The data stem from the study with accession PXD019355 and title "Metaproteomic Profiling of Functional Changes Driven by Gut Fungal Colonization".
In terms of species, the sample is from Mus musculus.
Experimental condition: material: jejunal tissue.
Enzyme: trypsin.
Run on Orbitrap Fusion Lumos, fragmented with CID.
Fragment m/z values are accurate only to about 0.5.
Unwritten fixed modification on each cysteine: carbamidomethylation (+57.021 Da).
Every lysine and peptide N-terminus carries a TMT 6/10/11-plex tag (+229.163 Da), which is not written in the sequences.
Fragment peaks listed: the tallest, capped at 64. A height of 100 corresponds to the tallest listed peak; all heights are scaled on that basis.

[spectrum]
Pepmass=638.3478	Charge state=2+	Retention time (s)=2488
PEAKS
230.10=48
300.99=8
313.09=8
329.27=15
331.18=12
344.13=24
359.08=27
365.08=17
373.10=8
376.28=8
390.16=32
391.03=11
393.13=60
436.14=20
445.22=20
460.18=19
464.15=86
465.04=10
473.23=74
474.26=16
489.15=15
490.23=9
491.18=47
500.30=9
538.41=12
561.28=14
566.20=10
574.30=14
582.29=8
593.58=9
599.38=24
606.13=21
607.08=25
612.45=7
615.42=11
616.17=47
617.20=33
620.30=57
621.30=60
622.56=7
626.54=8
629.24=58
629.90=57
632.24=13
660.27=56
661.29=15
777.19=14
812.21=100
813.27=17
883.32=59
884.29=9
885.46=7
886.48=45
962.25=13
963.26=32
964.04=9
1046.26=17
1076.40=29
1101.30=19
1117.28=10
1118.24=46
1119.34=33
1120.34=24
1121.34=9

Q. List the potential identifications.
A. YAPVPETNR (prob. 0.99)

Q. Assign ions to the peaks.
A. y7 812.21, b2 464.15, b1 393.13, y8 883.32, precursor-H2O++ 629.24, b4 660.27, y5 616.17, b6 886.48, y3 390.16, a2 436.14, a1 365.08, y7 13C 813.27, b4 13C 661.29, b3 561.28, a4 632.24, y3 13C 391.03, b2 13C 465.04, y8 13C 884.29, y3-NH3 373.10

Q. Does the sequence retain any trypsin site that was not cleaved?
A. It has none.

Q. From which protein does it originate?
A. Xaa-Pro aminopeptidase 1 (Xpnpep1, Q6P1B1), residues 396 to 404.